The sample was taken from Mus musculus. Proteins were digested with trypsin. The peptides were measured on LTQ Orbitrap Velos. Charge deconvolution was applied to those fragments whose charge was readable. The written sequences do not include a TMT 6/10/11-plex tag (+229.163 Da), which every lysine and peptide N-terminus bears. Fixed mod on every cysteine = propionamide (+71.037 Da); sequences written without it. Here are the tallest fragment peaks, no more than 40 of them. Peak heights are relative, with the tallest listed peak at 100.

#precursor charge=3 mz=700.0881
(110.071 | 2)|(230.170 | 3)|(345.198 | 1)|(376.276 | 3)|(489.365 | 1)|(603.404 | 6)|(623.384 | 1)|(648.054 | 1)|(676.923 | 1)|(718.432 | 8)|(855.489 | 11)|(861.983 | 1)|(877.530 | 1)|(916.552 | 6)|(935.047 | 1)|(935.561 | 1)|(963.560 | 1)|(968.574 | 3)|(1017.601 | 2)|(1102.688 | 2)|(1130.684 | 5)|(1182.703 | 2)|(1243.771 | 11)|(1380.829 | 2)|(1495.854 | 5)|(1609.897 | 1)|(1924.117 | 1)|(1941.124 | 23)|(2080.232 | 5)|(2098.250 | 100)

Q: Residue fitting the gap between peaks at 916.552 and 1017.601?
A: The observed gap, 101.049, agrees with the residue mass of threonine (T), 101.048.

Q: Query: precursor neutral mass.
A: 2097.242 Da, i.e. (m/z − 1.00728) × 3.

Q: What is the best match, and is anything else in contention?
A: DVKDTILHDNLK, probability 0.99

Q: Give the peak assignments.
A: 110.071 = immonium H; 230.170 = cleaved tag; 345.198 = b1; 376.276 = y1; 489.365 = y2; 603.404 = y3; 718.432 = y4; 855.489 = y5; 877.530 = y11²⁺; 916.552 = b4; 968.574 = y6; 1017.601 = b5; 1102.688 = a6; 1130.684 = b6; 1182.703 = y8; 1243.771 = b7; 1380.829 = b8; 1495.854 = b9; 1609.897 = b10; 2098.250 = prec